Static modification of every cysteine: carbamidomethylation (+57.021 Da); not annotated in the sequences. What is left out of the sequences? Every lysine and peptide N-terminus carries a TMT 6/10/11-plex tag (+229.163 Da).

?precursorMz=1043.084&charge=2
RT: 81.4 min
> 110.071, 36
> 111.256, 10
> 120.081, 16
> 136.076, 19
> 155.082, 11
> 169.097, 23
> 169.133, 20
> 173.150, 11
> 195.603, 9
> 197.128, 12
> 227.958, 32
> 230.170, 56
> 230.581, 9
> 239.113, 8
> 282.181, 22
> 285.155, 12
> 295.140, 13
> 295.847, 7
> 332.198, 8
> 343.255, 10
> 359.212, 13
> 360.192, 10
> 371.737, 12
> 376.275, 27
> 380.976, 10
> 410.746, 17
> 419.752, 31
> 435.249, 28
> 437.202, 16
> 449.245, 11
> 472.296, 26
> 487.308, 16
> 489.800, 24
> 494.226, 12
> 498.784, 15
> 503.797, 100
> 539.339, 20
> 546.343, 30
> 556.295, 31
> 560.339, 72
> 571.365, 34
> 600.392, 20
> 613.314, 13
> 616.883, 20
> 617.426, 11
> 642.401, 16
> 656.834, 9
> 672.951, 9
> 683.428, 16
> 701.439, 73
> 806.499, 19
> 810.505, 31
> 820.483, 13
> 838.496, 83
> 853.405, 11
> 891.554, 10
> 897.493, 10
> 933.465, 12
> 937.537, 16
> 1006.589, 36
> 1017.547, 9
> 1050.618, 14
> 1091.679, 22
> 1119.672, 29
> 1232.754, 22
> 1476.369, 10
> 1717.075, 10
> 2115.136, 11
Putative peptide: IGSITHPALIPVYGPSAY
Estimated probability: 0.99
Modified residues: only the fixed ones; Calculated mass: 2084.1509 Da; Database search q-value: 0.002; Protein's organism: Drosophila melanogaster; Measured neutral mass: 2084.153 Da; Specificity: one end was not made by the enzyme; Residues the ladder does not order: G2-S3, P7-A8, P11-Y13, P15-Y18
Explained peaks: 110.071 is imm(H), 136.076 is imm(Y), 230.170 is cleaved tag, 282.181 is PAL internal, 343.255 is b1, 360.192 is PVY internal, 437.202 is y4, 487.308 is b3, 494.226 is y5, 560.339 is b9 2+, 600.392 is b4, 616.883 is b10 2+, 683.428 is b5-H2O, 701.439 is b5, 810.505 is a6, 820.483 is b6-H2O, 838.496 is b6, 853.405 is y8, 1006.589 is b8, 1091.679 is a9, 1119.672 is b9, 1232.754 is b10

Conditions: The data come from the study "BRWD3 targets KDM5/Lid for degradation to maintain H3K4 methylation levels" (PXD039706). Taxon: Drosophila melanogaster. Experimental condition: material: embryos; time: 18-24 h after egg laying; extract: anti-HA immunoprecipitation; mixed conditions: BRWD3-HA IP and Oregon-R control IP, 3 replicates each. The proteins had been digested by trypsin. Acquisition: HCD on Orbitrap Fusion.